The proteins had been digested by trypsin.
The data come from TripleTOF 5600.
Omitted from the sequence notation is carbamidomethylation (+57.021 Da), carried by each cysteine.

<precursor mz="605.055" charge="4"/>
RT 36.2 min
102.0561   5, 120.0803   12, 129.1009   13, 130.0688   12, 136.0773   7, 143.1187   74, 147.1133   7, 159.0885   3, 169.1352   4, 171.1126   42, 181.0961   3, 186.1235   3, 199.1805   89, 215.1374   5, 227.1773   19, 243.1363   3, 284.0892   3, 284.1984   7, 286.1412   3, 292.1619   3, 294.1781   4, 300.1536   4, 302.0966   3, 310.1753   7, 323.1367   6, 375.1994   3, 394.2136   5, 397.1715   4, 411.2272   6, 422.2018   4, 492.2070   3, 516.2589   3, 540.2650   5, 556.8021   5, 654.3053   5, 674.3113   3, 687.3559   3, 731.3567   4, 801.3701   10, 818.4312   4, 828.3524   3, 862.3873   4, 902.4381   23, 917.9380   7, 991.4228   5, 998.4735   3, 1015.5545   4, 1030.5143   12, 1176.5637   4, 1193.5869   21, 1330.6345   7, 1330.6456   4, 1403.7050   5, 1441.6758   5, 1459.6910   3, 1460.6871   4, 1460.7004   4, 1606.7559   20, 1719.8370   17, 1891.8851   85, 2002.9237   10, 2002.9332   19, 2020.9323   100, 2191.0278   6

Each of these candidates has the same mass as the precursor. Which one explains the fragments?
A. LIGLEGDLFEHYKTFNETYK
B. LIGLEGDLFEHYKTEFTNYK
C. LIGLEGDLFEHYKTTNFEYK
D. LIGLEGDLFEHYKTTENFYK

LIGLEGDLFEHYKTFNETYK, choice A. Matching the b and y ions to the spectrum gives 20 for A, 17 for B, 17 for C and 17 for D.

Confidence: 0.99
Assignments: 102.0561: Imm-E, 120.0803: Imm-F, 129.1009: y1-H2O, 136.0773: Imm-Y, 143.1187: internal-IG-CO, 147.1133: y1, 171.1126: internal-IG, 199.1805: a2, 215.1374: internal-LE-CO, 227.1773: b2, 243.1363: internal-LE, 284.0892: internal-EGD-H2O, 284.1984: b3, 286.1412: internal-GDL, 300.1536: internal-GLE, 302.0966: internal-EGD, 310.1753: y2, 411.2272: y3, 492.2070: internal-TFNE, 540.2650: y4, 654.3053: y5, 674.3113: y16^3, 801.3701: y6, 902.4381: y7, 917.9380: y14^2, 1030.5143: y8, 1176.5637: y9-NH3, 1193.5869: y9, 1330.6456: y10, 1441.6758: y11-H2O, 1459.6910: y11, 1460.6871: y11+i, 1460.7004: y11+i, 1606.7559: y12, 1719.8370: y13, 1891.8851: y15, 2002.9237: y16-H2O, 2020.9323: y16, 2191.0278: y18